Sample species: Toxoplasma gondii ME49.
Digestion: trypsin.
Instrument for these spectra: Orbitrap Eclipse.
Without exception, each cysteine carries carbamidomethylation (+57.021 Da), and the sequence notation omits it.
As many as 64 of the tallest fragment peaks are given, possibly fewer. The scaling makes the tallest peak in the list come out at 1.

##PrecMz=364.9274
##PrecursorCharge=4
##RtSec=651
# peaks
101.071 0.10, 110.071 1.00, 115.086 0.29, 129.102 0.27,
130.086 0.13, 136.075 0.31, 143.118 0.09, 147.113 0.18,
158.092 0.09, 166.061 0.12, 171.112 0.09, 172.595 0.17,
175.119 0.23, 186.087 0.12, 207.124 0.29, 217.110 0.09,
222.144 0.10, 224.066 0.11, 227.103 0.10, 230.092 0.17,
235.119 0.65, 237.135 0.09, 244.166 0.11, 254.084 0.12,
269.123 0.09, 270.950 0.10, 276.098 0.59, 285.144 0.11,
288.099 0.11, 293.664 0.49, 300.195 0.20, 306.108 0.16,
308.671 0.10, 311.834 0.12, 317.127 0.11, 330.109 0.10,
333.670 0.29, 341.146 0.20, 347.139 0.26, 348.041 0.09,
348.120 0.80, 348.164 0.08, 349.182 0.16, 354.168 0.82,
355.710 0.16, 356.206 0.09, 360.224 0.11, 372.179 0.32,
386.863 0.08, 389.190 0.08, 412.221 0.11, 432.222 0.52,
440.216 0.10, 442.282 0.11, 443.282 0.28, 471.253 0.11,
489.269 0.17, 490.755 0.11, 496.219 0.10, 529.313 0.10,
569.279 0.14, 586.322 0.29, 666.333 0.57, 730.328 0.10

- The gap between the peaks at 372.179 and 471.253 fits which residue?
  The gap equals 99.074 and corresponds to valine (V), which has a residue mass of 99.068.

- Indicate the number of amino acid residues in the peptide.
  Length: 13 residues.

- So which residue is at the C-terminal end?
  That is arginine (R).

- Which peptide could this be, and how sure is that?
  HPHVAGQPHM(+15.99)SSR [near certain, 99%]

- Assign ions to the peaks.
  y1 (175.119) | y3 (349.182) | y4 (496.219) | y6 (730.328) | b2 (235.119) | b3 (372.179) | b4 (471.253) | y1-NH3 (158.092) | y4-CH4SO (432.222) | y5-CH4SO (569.279) | y6-CH4SO (666.333) | b2-H2O (217.110) | b3-H2O (354.168) | a2 (207.124) | imm. Q (101.071) | imm. H (110.071)

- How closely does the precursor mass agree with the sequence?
  The theoretical value, m/z 364.9270, yields a relative error of +1.0 ppm.

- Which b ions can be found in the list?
  b2, b3 and b4.